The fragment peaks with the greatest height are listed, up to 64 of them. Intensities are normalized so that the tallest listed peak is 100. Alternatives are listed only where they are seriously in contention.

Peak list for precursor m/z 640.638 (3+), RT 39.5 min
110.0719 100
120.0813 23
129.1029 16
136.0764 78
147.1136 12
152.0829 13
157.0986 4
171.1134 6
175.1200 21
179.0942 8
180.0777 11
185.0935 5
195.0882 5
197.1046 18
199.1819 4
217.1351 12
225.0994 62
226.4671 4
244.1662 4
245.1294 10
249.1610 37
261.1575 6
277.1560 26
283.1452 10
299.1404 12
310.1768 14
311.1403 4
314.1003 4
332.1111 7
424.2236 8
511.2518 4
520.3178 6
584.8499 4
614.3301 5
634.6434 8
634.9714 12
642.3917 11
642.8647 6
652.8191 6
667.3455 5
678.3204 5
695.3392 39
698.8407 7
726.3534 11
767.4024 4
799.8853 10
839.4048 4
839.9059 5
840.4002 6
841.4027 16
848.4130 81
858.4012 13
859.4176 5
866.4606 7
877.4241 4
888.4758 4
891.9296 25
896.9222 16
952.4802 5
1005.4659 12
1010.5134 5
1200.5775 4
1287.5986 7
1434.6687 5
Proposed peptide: HSPFFSGYRPQFYMR
Chance of being right: 99%
Modified residues: none
Residues whose order the peaks leave open: F4-R9, P10-Q11, Y13-M14
Marked peaks: H immonium = 110.0719, F immonium = 120.0813, Y immonium = 136.0764, internal SP-CO = 157.0986, y1+ = 175.1200, internal SP = 185.0935, a2+ = 197.1046, internal PF-CO = 217.1351, b2+ = 225.0994, internal PF = 245.1294, internal FY-CO = 283.1452, internal FY = 311.1403, precursor-H2O+++ = 634.6434, precursor-NH3+++ = 634.9714, b11++ = 652.8191, b12++ = 726.3534, y12++ = 799.8853, y13-H2O++ = 839.4048, y13-NH3++ = 839.9059, y13-NH3++ iso1 = 840.4002, y6+ = 841.4027, y13++ = 848.4130, y14++ = 891.9296, y9-NH3+ = 1200.5775, b11-NH3+ = 1287.5986, b12-NH3+ = 1434.6687

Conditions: Digestion was done with trypsin. How were the ions fragmented? By HCD.